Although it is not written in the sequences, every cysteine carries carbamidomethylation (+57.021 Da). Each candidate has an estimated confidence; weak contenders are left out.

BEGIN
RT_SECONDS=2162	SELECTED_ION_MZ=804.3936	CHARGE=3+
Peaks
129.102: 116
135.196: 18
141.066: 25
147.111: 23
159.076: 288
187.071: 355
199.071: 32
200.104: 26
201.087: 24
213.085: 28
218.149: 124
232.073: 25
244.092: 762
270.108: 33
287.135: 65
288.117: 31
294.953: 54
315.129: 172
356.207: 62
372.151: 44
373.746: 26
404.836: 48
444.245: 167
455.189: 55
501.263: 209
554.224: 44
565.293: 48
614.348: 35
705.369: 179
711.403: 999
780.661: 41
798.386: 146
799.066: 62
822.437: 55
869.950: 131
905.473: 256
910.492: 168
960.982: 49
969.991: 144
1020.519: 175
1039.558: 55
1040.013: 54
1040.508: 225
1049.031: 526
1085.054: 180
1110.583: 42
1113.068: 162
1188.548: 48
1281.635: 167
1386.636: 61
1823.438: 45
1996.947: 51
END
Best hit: DAGAGTEAESLKGNAEAQPLGPEAK, near certain
Modified residues: none
Chemical formula: C100H163N29O40
Calculated monoisotopic mass: 2410.1612 Da
Precursor error: -0.9 ppm
Intensity explained: 89%
Cleavages seen: 18 of 24
Protein: Glutamate-rich protein 5 (ERICH5, Q6P6B1)
Annotated peaks: 711.403 [y7] | 244.092 [b3] | 1049.031 [y21++] | 187.071 [b2] | 159.076 [a2] | 905.473 [y18++] | 1040.508 [y21-NH3++] | 501.263 [y5] | 705.369 [y14++] | 1020.519 [y20++] | 315.129 [b4] | 910.492 [y9] | 444.245 [y4] | 1281.635 [y13] | 1113.068 [y23++] | 798.386 [p-H2O+++] | 969.991 [y19++] | 869.950 [y17++] | 218.149 [y2] | 129.102 [y1-H2O] | 287.135 [a4] | 356.207 [y7++] | 1039.558 [y10] | 822.437 [y8-NH3] | 455.189 [b6-H2O] | 1040.013 [y21-H2O++] | 960.982 [y19-H2O++] | 565.293 [PLGPEA internal] | 372.151 [b5] | 1110.583 [y11] | 614.348 [y6] | 270.108 [GTE-H2O internal] | 288.117 [GTE internal] | 200.104 [AQ internal] | 201.087 [EA internal] | 147.111 [y1]

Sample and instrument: In terms of species, the sample is from Homo sapiens. Proteins were digested with trypsin. Fragmentation used: HCD.